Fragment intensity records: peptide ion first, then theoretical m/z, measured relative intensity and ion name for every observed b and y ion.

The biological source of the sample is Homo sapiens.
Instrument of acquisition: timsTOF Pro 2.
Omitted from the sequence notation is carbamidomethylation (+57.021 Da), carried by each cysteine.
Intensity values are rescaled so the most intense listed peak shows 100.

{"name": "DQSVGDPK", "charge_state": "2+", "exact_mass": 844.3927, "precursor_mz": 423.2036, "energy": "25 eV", "peaks": [[244.166, 52, "y2"], [416.214, 41, "y4"], [515.282, 44, "y5"], [602.314, 100, "y6"], [699.294, 62, "b7"]]}

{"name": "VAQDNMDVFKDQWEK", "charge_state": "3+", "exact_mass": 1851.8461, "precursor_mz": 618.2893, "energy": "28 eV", "peaks": [[276.155, 4, "y2"], [299.171, 21, "b3"], [414.198, 35, "b4"], [462.235, 24, "y3"], [490.745, 21, "y7++"], [528.241, 16, "b5"], [540.280, 31, "y8++"], [590.293, 17, "y4"], [597.793, 40, "y9++"], [663.313, 21, "y10++"], [705.320, 22, "y5"], [720.335, 37, "y11++"], [774.309, 13, "b7"], [777.848, 31, "y12++"], [789.356, 11, "b13++"], [833.415, 35, "y6"], [841.878, 100, "y13++"], [873.377, 9, "b8"], [877.396, 100, "y14++"], [980.484, 32, "y7"], [1079.552, 11, "y8"], [1194.579, 29, "y9"], [1439.662, 21, "y11"]]}

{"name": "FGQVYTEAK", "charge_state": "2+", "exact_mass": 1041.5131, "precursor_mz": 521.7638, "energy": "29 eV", "peaks": [[218.150, 13, "y2"], [333.156, 24, "b3"], [347.193, 15, "y3"], [432.224, 19, "b4"], [448.240, 33, "y4"], [595.287, 10, "b5"], [611.304, 100, "y5"], [710.372, 100, "y6"], [825.378, 4, "b7"], [838.430, 32, "y7"], [895.452, 90, "y8"], [896.415, 8, "b8"]]}

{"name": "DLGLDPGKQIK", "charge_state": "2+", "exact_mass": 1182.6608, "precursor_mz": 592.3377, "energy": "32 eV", "peaks": [[229.118, 53, "b2"], [286.140, 100, "b3"], [399.224, 74, "b4"], [785.452, 49, "y7"], [898.536, 53, "y8"], [924.479, 29, "b9"], [955.557, 49, "y9"], [1037.563, 17, "b10"]]}

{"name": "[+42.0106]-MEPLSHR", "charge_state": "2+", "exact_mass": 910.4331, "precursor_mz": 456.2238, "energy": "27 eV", "peaks": [[303.101, 37, "b2"], [312.178, 38, "y2"], [399.210, 31, "y3"], [512.294, 24, "y4"], [609.347, 100, "y5"], [738.389, 56, "y6"]]}

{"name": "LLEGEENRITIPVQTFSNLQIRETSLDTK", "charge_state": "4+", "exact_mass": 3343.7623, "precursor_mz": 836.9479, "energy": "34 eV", "peaks": [[227.175, 34, "b2"], [413.239, 10, "b4"], [527.780, 43, "b9++"], [542.282, 30, "b5"], [578.304, 37, "b10++"], [595.822, 29, "y10++"], [634.846, 58, "b11++"], [652.364, 14, "y11++"], [671.325, 5, "b6"], [683.372, 25, "b12++"], [709.386, 34, "y12++"], [732.906, 29, "b13++"], [752.902, 30, "y13++"], [793.394, 23, "y7"], [796.936, 32, "b14++"], [826.436, 29, "y14++"], [847.460, 25, "b15++"], [876.960, 100, "y15++"], [940.989, 62, "y16++"], [941.469, 17, "b8"], [990.523, 21, "y17++"], [1039.050, 32, "y18++"], [1095.592, 23, "y19++"], [1146.116, 40, "y20++"], [1155.600, 36, "b10"], [1268.684, 20, "b11"], [1464.806, 21, "b13"]]}

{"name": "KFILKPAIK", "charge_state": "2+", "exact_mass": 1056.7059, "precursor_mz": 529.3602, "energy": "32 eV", "peaks": [[260.197, 58, "y2"], [276.171, 19, "b2"], [389.255, 40, "b3"], [428.287, 58, "y4"], [502.339, 40, "b4"], [556.382, 25, "y5"], [630.434, 34, "b5"], [669.466, 46, "y6"], [782.550, 100, "y7"], [798.524, 27, "b7"], [911.608, 15, "b8"], [929.618, 52, "y8"]]}

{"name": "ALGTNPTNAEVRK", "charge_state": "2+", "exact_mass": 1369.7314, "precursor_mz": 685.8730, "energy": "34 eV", "peaks": [[242.150, 28, "b3"], [303.214, 40, "y2"], [343.198, 31, "b4"], [402.282, 28, "y3"], [457.241, 31, "b5"], [531.325, 15, "y4"], [602.362, 25, "y5"], [716.405, 38, "y6"], [769.384, 28, "b8"], [817.453, 19, "y7"], [914.505, 62, "y8"], [969.464, 28, "b10"], [1028.548, 100, "y9"], [1129.596, 15, "y10"], [1186.617, 6, "y11"]]}

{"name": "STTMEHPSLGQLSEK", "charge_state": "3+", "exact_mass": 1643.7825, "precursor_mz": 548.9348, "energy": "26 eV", "peaks": [[290.135, 13, "b3"], [479.764, 62, "y9++"], [548.293, 54, "y10++"], [661.352, 15, "y6"], [678.335, 30, "y12++"], [728.859, 100, "y13++"], [774.436, 23, "y7"], [779.383, 36, "y14++"], [861.468, 30, "y8"], [958.520, 22, "y9"], [1224.622, 27, "y11"]]}

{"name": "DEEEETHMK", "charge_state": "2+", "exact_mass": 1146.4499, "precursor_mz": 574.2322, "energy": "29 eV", "peaks": [[245.077, 43, "b2"], [278.153, 22, "y2"], [374.119, 100, "b3"], [415.212, 49, "y3"], [503.162, 57, "b4"], [516.260, 67, "y4"], [632.205, 64, "b5"], [645.302, 49, "y5"], [733.252, 52, "b6"], [774.345, 45, "y6"], [903.388, 43, "y7"], [1001.352, 21, "b8"]]}